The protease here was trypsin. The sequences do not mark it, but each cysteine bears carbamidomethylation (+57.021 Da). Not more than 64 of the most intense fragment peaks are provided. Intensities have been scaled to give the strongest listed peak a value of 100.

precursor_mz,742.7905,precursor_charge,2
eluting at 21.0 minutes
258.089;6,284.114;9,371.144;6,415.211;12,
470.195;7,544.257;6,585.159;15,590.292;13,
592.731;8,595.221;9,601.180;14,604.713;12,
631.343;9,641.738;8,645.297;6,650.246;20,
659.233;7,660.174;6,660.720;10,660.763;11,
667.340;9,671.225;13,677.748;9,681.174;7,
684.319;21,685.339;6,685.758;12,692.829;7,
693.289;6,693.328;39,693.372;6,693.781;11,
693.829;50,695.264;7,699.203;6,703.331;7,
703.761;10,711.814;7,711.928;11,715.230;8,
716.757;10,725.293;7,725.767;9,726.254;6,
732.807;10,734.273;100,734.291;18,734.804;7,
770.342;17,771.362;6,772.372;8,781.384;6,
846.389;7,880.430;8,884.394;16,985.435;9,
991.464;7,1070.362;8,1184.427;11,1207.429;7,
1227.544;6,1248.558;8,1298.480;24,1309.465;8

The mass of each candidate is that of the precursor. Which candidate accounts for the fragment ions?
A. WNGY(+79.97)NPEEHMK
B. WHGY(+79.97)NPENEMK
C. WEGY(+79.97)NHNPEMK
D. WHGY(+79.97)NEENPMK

A
Match counts for b and y ions: 11 for A, 2 for B, 2 for C and 2 for D.

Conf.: near certain, 99%
Interpreted peaks:
m/z 415.211: y3
m/z 544.257: y4
m/z 592.731: y9 2+
m/z 601.180: b4
m/z 660.720: b10-H2O 2+
m/z 715.230: b5
m/z 734.273: parent-NH3 2+
m/z 770.342: y6
m/z 884.394: y7
m/z 1070.362: b8
m/z 1184.427: y9
m/z 1207.429: b9
m/z 1298.480: y10